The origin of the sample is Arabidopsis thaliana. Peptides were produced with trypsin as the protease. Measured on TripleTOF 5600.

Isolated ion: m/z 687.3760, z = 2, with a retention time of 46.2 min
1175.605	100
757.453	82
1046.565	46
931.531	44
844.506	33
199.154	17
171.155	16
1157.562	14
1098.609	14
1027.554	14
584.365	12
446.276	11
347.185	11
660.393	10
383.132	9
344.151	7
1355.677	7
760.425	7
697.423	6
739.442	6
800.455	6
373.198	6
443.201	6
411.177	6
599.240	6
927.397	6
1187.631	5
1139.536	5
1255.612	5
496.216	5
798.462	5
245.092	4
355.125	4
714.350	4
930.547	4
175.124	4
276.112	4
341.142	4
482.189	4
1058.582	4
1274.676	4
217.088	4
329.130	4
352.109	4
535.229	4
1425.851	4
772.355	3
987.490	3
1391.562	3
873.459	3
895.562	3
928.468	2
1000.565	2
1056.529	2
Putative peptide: VVEDSSPTLVTAR (secure)
Mods: none; Molecular formula: C58H100N16O22; Precursor error: +12.8 ppm; Explained intensity: 59%; Bond coverage: 10 of 12; Precursor neutral mass: 1372.737 Da
Peak annotations:
175.124  y1
344.151  internal VED
446.276  y4
714.350  b7
739.442  y7-H2O
757.453  y7
844.506  y8
928.468  b9
931.531  y9
1027.554  b10
1046.565  y10
1175.605  y11
1274.676  y12